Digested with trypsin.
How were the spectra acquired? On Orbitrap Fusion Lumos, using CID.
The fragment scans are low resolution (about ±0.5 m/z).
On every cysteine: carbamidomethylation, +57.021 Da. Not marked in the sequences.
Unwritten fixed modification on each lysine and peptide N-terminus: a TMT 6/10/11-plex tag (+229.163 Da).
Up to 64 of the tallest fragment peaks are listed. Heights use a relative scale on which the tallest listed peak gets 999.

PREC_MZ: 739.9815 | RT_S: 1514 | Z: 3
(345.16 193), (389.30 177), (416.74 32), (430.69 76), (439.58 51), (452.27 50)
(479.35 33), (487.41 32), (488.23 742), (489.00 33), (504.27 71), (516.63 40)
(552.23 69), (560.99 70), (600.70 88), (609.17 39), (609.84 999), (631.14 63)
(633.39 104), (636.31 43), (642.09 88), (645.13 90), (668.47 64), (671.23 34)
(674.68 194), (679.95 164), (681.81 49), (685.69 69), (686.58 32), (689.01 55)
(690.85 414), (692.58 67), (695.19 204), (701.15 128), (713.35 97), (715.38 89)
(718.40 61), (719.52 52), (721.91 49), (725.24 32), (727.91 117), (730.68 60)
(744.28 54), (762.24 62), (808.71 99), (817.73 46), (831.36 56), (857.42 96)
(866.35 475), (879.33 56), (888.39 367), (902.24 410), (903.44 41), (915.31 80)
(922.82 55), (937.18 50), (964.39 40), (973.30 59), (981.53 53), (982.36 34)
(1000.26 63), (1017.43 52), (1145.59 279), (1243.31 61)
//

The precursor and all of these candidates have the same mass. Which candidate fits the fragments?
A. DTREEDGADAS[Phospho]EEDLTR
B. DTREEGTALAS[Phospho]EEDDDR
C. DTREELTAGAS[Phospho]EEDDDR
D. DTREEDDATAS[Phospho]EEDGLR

It's A: DTREEDGADAS[Phospho]EEDLTR.

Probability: 0.99
Assigned peaks:
  345.16 b1
  389.30 y3
  488.23 b6++
  504.27 y4
  552.23 b8++
  600.70 b9-H2O++
  609.84 b9++
  633.39 y5
  645.13 b10++
  679.95 y12++ or b11-H3PO4++
  695.19 y13-H3PO4++
  713.35 b4-H2O
  762.24 y6
  808.71 y14++ or b13-H3PO4++
  831.36 y7-H3PO4
  866.35 b14-H3PO4++
  888.39 y16-H3PO4++
  915.31 b14++
  922.82 b15-H3PO4++
  973.30 b16-H3PO4++
  1017.43 y9-H3PO4
  1145.59 y11-H3PO4